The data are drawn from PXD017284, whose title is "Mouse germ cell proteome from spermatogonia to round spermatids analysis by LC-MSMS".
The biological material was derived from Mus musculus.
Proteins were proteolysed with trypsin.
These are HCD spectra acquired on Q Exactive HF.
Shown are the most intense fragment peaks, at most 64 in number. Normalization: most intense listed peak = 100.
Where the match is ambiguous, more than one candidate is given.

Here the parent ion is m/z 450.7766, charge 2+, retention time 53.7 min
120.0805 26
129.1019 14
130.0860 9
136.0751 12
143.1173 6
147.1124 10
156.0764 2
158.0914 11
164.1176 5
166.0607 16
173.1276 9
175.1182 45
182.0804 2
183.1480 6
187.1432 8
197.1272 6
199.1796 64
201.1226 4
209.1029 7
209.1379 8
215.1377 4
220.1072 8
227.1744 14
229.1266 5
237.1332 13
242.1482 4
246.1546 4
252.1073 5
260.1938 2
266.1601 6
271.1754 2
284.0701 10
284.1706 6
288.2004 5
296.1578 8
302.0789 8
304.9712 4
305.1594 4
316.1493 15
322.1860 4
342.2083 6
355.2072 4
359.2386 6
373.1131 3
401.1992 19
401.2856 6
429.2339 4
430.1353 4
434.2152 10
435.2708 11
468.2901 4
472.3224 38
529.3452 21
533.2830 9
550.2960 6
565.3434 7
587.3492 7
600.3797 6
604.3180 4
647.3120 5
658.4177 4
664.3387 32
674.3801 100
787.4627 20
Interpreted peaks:
- y1-NH3, 158.0914
- IS-CO internal, 173.1276
- y1, 175.1182
- a2, 199.1796
- IS internal, 201.1226
- b2, 227.1744
- y2-NH3, 229.1266
- y2, 246.1546
- ISD internal, 316.1493
- y3-NH3, 342.2083
- y3, 359.2386
- b4, 429.2339
- y4, 472.3224
- y5, 587.3492
- y6, 674.3801
- y7, 787.4627
Sequence: IISDLLAR (99%)
Mods: none | Calculated mass: 899.5440 Da | Matched intensity: 48% | Protein match: DNA replication ATP-dependent helicase/nuclease DNA2 (Dna2, Q6ZQJ5) | Protein positions: 950-957 | Taxon: Mus musculus